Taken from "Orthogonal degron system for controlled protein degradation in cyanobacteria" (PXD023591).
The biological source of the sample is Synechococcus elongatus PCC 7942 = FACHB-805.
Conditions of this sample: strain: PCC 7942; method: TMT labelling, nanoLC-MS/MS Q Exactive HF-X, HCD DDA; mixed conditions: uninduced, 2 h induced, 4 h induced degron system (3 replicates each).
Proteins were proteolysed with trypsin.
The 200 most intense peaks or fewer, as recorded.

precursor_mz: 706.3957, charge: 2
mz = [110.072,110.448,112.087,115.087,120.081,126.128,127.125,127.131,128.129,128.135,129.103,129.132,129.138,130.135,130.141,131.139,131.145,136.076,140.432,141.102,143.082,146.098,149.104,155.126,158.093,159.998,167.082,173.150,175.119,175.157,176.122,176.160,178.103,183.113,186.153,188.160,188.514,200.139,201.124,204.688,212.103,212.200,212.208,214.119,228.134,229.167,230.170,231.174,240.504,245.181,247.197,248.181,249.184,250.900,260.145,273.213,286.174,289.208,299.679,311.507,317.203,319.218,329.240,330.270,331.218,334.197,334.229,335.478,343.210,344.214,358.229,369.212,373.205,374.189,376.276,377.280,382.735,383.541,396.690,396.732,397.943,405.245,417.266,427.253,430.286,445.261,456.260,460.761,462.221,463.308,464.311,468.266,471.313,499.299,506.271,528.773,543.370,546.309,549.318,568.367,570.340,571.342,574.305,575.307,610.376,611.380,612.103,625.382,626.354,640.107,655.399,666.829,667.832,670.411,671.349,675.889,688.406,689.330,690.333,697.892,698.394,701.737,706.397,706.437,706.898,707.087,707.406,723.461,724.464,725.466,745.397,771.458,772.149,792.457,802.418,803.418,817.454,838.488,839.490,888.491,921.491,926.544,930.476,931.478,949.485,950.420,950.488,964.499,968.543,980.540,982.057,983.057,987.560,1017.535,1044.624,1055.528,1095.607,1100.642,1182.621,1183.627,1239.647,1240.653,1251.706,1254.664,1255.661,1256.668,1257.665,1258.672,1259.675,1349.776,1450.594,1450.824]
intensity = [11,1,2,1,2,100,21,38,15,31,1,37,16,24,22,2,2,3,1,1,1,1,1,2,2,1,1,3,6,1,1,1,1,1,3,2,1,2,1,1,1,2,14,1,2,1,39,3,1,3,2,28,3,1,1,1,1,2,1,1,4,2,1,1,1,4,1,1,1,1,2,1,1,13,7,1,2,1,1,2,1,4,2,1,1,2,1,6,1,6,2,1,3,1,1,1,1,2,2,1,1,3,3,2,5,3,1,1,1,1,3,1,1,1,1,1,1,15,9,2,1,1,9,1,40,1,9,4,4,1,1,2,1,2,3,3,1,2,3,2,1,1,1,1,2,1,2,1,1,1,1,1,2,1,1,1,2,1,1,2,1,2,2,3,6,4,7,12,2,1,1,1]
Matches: {"(+229.16)-SQEDIFSK(+229.16)": "very strong"}
Modifications: a TMT 6/10/11-plex tag on the N-terminus and a TMT 6/10/11-plex tag on K8
Chemical formula: C57[13C]8H104N12[15N]2O20
Theoretical neutral mass: 1410.7760 Da
Mass error: +0.6 ppm
Source protein: Acyl carrier protein (acpP, Q31QV1)
Observed mass: 1410.777 Da
Residues whose order the peaks leave open: none
Marked peaks: 120.08 immonium F; 126.13 reporter ion; 127.13 reporter ion; 127.13 reporter ion; 128.13 reporter ion; 128.14 reporter ion; 129.13 reporter ion; 129.14 reporter ion; 130.14 reporter ion; 130.14 reporter ion; 131.14 reporter ion; 131.15 reporter ion; 230.17 tag ion; 231.17 tag ion M+1; 289.21 a1; 317.20 b1; 376.28 y1; 377.28 y1 M+1; 417.27 a2; 427.25 b2-H2O; 445.26 b2; 463.31 y2; 464.31 y2 M+1; 546.31 a3; 574.31 b3; 575.31 b3 M+1; 610.38 y3; 611.38 y3 M+1; 689.33 b4; 690.33 b4 M+1; 706.40 precursor 2+; 723.46 y4; 724.46 y4 M+1; 725.47 y4 M+2; 802.42 b5; 803.42 b5 M+1; 838.49 y5; 921.49 a6; 949.49 b6; 950.49 b6 M+1